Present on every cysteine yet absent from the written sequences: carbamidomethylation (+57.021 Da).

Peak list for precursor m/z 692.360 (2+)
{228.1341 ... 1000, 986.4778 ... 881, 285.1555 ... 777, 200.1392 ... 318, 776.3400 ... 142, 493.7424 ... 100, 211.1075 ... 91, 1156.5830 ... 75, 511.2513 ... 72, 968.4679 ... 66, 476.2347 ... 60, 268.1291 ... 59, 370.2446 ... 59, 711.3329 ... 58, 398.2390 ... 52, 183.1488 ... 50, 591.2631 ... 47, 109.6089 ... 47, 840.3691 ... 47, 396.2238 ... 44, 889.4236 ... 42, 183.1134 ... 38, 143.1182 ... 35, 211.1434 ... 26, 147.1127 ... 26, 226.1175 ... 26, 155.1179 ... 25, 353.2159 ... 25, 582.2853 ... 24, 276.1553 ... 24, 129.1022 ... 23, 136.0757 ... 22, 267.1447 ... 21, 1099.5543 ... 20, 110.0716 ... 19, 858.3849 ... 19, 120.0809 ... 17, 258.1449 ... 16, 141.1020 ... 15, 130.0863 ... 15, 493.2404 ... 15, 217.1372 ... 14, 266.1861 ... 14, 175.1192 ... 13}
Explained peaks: 129.1022 y1-H2O | 130.0863 y1-NH3 | 147.1127 y1 | 183.1488 internal IP-CO | 200.1392 a2 | 211.1075 b2-NH3 | 211.1434 internal IP | 228.1341 b2 | 258.1449 y2-H2O | 267.1447 b3-H2O | 268.1291 b3-NH3 | 276.1553 y2 | 285.1555 b3 | 370.2446 a4 | 396.2238 internal PLGQ | 398.2390 b4 | 476.2347 y4 | 493.7424 y9^2 | 511.2513 internal PLGQD | 582.2853 internal PLGQDA | 591.2631 y5 | 776.3400 y7 | 889.4236 y8 | 968.4679 y9-H2O | 986.4778 y9 | 1099.5543 y10 | 1156.5830 y11
Interpretation: NLGIPLGQDAEEK, probability 0.99
Chemical formula: C59H98N16O22 | Calculated monoisotopic mass: 1382.7042 Da | Matched intensity: 90% | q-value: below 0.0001 | From protein: Mitochondrial adenyl nucleotide antiporter SLC25A24 (SLC25A24, Q6NUK1) | Precursor neutral mass: 1382.705 Da

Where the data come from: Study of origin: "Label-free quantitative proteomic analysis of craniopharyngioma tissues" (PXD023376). The sample analysed here came from Homo sapiens. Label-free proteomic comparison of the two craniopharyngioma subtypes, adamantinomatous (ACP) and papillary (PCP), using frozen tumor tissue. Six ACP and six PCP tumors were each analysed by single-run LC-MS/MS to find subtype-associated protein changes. Experimental condition: material: tumor tissue; clinical group: papillary craniopharyngioma. The protease used was trypsin. The instrument in this experiment was Q Exactive Plus; ions were fragmented by HCD.